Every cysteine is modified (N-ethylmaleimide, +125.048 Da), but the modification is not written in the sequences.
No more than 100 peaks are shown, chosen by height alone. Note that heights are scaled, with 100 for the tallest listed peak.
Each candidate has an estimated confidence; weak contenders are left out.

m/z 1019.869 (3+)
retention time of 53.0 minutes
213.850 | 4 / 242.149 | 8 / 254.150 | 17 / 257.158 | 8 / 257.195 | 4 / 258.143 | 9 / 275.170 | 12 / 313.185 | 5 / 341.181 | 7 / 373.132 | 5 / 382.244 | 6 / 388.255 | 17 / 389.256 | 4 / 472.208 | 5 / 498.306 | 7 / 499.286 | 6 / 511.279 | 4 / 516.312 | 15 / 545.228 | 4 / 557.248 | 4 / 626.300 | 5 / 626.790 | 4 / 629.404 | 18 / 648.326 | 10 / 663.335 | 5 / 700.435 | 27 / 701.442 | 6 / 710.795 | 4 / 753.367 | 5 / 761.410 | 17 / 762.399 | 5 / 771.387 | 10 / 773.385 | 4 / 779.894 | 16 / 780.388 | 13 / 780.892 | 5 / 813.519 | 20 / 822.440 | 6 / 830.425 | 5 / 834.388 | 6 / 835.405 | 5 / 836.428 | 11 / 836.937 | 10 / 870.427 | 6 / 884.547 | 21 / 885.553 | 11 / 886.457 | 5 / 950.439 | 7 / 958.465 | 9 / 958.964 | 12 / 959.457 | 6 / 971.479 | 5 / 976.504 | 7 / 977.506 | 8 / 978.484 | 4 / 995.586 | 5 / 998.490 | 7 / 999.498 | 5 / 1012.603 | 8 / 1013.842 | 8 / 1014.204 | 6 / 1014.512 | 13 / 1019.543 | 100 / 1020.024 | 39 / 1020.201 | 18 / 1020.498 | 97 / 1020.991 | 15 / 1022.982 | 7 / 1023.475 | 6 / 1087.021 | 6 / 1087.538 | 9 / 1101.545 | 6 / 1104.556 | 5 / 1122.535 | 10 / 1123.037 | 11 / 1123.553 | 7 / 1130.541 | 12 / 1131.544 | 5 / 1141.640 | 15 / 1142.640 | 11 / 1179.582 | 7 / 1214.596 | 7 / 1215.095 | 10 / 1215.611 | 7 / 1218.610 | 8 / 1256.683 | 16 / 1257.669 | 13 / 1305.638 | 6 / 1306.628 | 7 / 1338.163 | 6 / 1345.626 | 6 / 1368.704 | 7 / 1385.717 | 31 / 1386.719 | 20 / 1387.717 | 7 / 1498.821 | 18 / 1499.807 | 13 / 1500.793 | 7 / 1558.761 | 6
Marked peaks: no assignments
Likeliest peptide: unidentified

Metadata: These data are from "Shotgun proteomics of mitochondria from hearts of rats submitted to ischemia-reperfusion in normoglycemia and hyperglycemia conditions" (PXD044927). Species: Rattus norvegicus. The sample: material: cardiac mitochondria; treatment: ex vivo ischemia-reperfusion; medium: hyperglycemic Krebs-Henseleit buffer. Proteolysis: trypsin. What were the spectra measured on? Q Exactive HF.